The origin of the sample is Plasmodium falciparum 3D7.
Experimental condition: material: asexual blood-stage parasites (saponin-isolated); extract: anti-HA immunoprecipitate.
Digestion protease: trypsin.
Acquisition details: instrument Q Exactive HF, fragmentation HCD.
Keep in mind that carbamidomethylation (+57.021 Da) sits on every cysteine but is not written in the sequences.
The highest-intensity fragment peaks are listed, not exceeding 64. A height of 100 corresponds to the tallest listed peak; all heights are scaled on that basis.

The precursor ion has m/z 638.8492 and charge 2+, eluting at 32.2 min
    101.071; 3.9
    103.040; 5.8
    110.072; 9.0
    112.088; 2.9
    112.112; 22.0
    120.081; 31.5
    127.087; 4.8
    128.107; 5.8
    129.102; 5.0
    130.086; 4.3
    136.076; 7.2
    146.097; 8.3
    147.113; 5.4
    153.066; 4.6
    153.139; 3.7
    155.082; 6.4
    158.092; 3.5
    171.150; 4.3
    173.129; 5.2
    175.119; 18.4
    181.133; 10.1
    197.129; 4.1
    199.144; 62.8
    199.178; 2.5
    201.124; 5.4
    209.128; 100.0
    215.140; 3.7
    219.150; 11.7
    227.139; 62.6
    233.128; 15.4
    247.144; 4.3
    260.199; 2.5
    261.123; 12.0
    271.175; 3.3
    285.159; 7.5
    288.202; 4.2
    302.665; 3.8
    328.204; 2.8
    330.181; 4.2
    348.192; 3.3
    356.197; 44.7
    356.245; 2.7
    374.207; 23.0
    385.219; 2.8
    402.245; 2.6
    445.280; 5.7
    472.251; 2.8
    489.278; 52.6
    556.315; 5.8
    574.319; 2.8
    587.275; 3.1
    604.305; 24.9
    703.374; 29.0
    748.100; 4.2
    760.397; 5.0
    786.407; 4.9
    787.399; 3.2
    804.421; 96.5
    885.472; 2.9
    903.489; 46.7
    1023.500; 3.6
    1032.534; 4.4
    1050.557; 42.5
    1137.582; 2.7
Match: (+26)-LSFVTVDSNLR
Conf.: good, 90%
Could also be: -
Monoisotopic mass: 1275.6823 Da | Bonds covered: 10 of 10 | Source protein: Alpha-2-macroglobulin (A2M, Q7SIH1) | Protein's organism: Bos taurus | Observed mass: 1275.684 Da | Stretches of unproven order: none
Fragment ions: b2-H2O = 209.128, y7 = 804.421, a2 = 199.144, b2 = 227.139, y4 = 489.278, y8 = 903.489, b3-H2O = 356.197, y9 = 1050.557, immonium F = 120.081, y6 = 703.374, y5 = 604.305, b3 = 374.207, a1 = 112.112, y1 = 175.119, int. FV-CO = 219.150, b5-H2O = 556.315, int. VT = 201.124, int. VT-CO = 173.129, y7-H2O = 786.407, int. FV = 247.144, int. FVT-H2O = 330.181, y2 = 288.202, y1-NH3 = 158.092, y2-NH3 = 271.175, int. FVT = 348.192, y7-NH3 = 787.399, y5-NH3 = 587.275, y8-H2O = 885.472, immonium R-NH3 = 112.088, y4-NH3 = 472.251, y3-NH3 = 385.219, b5 = 574.319, y10 = 1137.582, y3 = 402.245